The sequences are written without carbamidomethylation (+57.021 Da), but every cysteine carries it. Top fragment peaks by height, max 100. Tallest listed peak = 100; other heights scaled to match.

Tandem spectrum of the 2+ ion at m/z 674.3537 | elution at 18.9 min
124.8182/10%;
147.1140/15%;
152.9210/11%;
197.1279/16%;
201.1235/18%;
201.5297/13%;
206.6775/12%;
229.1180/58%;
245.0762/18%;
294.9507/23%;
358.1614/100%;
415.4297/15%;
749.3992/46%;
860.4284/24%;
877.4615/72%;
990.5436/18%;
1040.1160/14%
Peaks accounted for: {"y1 +K": 147.1140, "y7": 749.3992, "y8 +Q": 877.4615, "y9 +I": 990.5436, "b2 +LD": 229.1180, "b3 +E": 358.1614, "y8-NH3": 860.4284, "a2": 201.1235, "int. DE": 245.0762}
Assignment: LDEIQSSEVSIK
Estimated confidence: good, 90%
Not ruled out: none
Molecular formula: C57H98N14O23; Calculated mass: 1346.6929 Da; Order not fixed by the main ion series: L1-D2, S6-I11

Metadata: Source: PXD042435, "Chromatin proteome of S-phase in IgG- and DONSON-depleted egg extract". Source species: Xenopus laevis. Sample details: material: egg extract replicating chromatin; fraction: band 02. The peptides result from digestion with trypsin. The instrument was Orbitrap Fusion Lumos.